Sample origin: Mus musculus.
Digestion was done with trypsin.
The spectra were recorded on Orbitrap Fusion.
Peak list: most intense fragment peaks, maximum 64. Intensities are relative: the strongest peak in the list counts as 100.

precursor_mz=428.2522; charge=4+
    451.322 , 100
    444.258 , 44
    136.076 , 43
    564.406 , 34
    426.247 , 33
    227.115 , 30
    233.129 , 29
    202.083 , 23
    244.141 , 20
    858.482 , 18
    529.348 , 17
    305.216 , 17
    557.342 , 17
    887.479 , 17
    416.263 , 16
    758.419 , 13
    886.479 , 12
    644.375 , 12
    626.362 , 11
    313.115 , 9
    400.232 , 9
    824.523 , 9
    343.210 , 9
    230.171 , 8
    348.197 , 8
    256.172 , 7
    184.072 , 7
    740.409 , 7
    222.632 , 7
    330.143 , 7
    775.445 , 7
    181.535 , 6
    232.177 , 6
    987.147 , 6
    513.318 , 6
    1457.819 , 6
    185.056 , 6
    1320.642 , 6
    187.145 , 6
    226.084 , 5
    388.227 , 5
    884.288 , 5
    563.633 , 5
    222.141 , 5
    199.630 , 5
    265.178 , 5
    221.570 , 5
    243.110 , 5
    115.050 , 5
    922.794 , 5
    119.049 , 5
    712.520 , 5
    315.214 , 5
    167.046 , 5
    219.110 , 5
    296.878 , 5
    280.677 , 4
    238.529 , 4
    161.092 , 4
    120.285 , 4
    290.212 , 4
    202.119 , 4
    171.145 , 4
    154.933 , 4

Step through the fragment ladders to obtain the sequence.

A neutral mass of 1708.980 Da follows from the precursor at m/z 428.2522 with charge 4+.

y ladder, read from the C-terminal end, beginning with water plus a proton (19.018):
y1 451.322: +432.304 = K(+304.21)
y2 564.406: +113.084 = L/I
y4 824.523: +260.117 = a gap that could be L/I + M(+15.99), or P + Y
Remainder from the last y ion to MH+: 885.46 = an unassigned stretch

b series, read from the N-terminus, starting from a proton (1.007):
b2 244.141: +243.134 = a gap that could be R + S
b3 343.210: +99.069 = V
b4 444.258: +101.048 = T
b5 557.342: +113.084 = L/I
b6 644.375: +87.033 = S
b7 758.419: +114.044 = N
b8 886.479: +128.060 = Q

Combined: [gap 243.134]VTLSNQ[gap 260.117]LK(tmtpro). These steps give only the mass of each gap. Any L could be I.

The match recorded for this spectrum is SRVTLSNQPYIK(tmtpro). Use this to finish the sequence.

243.134 Da is SR, whose residues add up to 243.133.
260.117 Da is PY, whose residues add up to 260.116.
The peptide's calculated mass is 1708.980 Da.

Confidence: 0.99
Fragment annotation: 136.076 [Y immonium]; 184.072 [internal SN-H2O]; 202.083 [internal SN]; 222.632 [b(4)^2]; 227.115 [b(2)-NH3]; 243.110 [internal NQ]; 244.141 [b(2)]; 305.216 [intact tag]; 315.214 [a(3)]; 330.143 [internal SNQ]; 343.210 [b(3)]; 416.263 [a(4)]; 426.247 [b(4)-H2O]; 444.258 [b(4)]; 451.322 [y(1)]; 529.348 [a(5)]; 557.342 [b(5)]; 564.406 [y(2)]; 626.362 [b(6)-H2O]; 644.375 [b(6)]; 740.409 [b(7)-H2O]; 758.419 [b(7)]; 824.523 [y(4)]; 858.482 [a(8)]; 886.479 [b(8)]